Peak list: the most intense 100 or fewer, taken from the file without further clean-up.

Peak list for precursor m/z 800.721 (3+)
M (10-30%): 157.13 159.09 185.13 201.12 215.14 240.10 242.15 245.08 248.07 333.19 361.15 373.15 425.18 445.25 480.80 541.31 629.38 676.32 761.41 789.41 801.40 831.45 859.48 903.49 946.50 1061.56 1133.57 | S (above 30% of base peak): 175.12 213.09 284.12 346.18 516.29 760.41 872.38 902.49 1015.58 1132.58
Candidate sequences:
1) EQGQAEGATPDALADSVMLAVGNR [0.90]
Modifications: none | Calculated monoisotopic mass: 2399.1387 Da | Backbone bonds with an ion: 11 of 23 | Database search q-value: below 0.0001 | Taxon: Pseudomonas aeruginosa
Interpreted peaks: 157.13 int AL-CO, 175.12 y1, 185.13 int AL, 213.09 int PD, 240.10 b2-H2O, 284.12 int PDA, 346.18 y3, 425.18 b4-H2O, 445.25 y4, 516.29 y5, 629.38 y6, 760.41 y7, 761.41 y7 isotope, 859.48 y8, 872.38 b9, 946.50 y9, 1061.56 y10, 1132.58 y11, 1133.57 y11 isotope

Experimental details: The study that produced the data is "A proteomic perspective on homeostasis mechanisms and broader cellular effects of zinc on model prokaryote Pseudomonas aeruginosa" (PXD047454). Biological source: Pseudomonas aeruginosa PAO1. Experimental condition: material: cells; medium: M9 minimal medium; time: 16 h (mid-log phase). The protease used was trypsin. MS instrument: Q Exactive.